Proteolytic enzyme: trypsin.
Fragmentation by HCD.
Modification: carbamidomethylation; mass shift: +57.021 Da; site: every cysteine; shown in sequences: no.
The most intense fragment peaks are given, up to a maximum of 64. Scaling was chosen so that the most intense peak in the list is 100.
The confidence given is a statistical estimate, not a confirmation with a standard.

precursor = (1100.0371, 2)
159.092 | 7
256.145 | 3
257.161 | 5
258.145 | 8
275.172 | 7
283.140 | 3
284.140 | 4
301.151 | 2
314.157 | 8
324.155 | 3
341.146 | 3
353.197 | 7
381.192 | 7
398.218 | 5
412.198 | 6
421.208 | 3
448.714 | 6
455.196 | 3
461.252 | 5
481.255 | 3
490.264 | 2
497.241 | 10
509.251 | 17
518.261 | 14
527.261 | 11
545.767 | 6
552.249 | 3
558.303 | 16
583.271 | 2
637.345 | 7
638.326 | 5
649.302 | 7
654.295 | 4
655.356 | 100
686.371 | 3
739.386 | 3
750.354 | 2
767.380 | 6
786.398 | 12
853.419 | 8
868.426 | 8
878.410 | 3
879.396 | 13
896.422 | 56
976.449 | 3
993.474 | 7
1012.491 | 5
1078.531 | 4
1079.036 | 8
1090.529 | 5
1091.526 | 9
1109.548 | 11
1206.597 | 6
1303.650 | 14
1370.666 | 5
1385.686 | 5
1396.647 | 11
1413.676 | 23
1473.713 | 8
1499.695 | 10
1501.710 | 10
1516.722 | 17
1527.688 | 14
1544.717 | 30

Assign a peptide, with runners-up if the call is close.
{"(+43.01)-GGRPNEIEPPPPEMPPWQK": "99%"}

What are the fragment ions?
- 655.356: y5
- 896.422: b8
- 1544.717: b14
- 1413.676: b13
- 1516.722: a14
- 509.251: internal-PPWQ
- 558.303: y4
- 1303.650: y11
- 518.261: internal-PPPPE
- 1527.688: b14-NH3
- 879.396: b8-NH3
- 786.398: y6
- 1109.548: y9
- 1396.647: b13-NH3
- 497.241: b9++
- 1091.526: parent-NH3++
- 258.145: y2-NH3
- 868.426: a8
- 314.157: b3
- 159.092: immonium W
- 993.474: b9
- 381.192: internal-PPW
- 649.302: internal-PPPPEM
- 275.172: y2
- 767.380: b7
- 1206.597: y10
- 412.198: internal-PWQ
- 545.767: b10++
- 1012.491: y8
- 461.252: y3
- 1385.686: a13
- 257.161: y2-H2O
- 1090.529: b10
- 638.326: y5-NH3
- 654.295: b6
- 284.140: internal-PW
- 421.208: internal-EPPP
- 256.145: internal-PW-CO
- 324.155: internal-EPP
- 878.410: b8-H2O
- 552.249: internal-PPPEM
- 739.386: a7
- 341.146: internal-PNE
- 455.196: internal-PPEM
- 976.449: b9-NH3
- 750.354: b7-NH3
- 583.271: internal-PNEIE

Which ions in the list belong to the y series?
y2, y3, y4, y5, y6, y8, y9, y10 and y11.